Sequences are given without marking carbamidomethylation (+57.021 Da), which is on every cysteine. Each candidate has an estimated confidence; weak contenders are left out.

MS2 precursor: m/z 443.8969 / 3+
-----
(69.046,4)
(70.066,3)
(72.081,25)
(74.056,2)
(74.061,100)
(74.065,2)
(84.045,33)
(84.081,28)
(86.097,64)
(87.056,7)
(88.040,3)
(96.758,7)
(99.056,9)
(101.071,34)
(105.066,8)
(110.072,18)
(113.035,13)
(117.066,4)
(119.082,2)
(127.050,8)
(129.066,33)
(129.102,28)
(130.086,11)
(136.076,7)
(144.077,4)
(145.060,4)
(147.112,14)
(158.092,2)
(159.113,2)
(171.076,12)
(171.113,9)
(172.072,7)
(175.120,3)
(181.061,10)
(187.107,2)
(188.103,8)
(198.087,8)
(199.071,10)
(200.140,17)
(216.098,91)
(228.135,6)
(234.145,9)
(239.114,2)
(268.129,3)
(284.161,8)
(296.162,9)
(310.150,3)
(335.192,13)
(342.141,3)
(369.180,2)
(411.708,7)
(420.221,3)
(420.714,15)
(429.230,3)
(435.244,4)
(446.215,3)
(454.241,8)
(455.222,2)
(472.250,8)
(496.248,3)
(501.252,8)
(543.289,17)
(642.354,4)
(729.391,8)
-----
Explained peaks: 72.081 immonium V | 74.061 y1^2 | 84.045 immonium Q-NH3 | 84.081 immonium K-NH3 | 86.097 immonium L/I | 87.056 immonium N | 101.071 immonium Q | 110.072 immonium H | 117.066 int GS-CO | 127.050 int GS-H2O | 129.102 y1-H2O | 130.086 y1-NH3 | 145.060 int GS | 147.112 y1 | 159.113 int SV-CO | 171.113 int IG | 187.107 int SV | 188.103 a2 | 198.087 b2-H2O | 199.071 b2-NH3 | 200.140 int NI-CO | 216.098 b2 | 228.135 int NI | 234.145 y2 | 239.114 int HT | 310.150 int AHT | 335.192 y3 | 369.180 b4-NH3 | 420.221 y8-H2O^2 | 420.714 y8-NH3^2 | 429.230 y8^2 | 454.241 y4-H2O | 455.222 b5-H2O | 472.250 y4 | 501.252 y10^2 | 543.289 y5 | 642.354 y6 | 729.391 y7
Possible peptides:
#1 TNIGSQSVAHTSK	high, 99%
Mass error: +0.3 ppm; Explained intensity: 79%; Bonds covered: 10 of 12; From protein: G-protein coupled receptors family 2 profile 2 domain-containing protein (TRIADDRAFT_57516, B3RZN3); Observed mass: 1328.669 Da

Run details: Species of origin: Trichoplax sp. H2. The sample: material: whole animals. Proteolysis was carried out with trypsin. Spectra were recorded on Q Exactive using HCD fragmentation.